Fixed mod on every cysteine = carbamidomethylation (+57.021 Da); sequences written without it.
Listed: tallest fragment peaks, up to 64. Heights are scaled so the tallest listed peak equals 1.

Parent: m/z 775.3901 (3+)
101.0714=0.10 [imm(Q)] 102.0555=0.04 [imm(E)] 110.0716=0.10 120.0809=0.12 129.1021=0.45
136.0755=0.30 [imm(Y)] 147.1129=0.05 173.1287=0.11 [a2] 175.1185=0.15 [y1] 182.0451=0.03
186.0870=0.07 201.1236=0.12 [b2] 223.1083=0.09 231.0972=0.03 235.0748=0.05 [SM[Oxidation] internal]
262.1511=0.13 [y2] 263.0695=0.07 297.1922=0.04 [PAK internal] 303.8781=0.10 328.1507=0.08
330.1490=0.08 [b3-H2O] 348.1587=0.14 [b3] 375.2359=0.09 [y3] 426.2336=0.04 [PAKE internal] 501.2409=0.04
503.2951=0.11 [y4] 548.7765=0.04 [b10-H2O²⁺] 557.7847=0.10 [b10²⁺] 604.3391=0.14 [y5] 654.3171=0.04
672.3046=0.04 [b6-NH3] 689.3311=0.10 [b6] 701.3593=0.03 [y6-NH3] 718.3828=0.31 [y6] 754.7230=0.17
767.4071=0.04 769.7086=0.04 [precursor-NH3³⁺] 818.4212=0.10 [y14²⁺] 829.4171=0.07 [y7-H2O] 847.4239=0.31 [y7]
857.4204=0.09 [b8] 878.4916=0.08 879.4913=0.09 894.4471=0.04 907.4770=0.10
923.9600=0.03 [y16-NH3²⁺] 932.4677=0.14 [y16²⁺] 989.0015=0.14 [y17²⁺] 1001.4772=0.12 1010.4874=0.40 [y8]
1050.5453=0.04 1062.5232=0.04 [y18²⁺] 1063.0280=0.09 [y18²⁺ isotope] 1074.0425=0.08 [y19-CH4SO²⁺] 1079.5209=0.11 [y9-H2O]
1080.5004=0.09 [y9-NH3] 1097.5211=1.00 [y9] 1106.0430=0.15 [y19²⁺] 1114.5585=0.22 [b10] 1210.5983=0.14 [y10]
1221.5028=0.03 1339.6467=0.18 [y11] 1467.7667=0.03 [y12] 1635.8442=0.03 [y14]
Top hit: ISM[Oxidation]INNPAKEISYENTQISR [99%]
Explained intensity: 74%
Protein match: UDP-glucose:glycoprotein glucosyltransferase 1 (UGGT1, Q9NYU2)

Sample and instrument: The origin of the sample is Homo sapiens. Digestion was done with trypsin. Fragmentation was carried out by HCD, with Q Exactive as the instrument.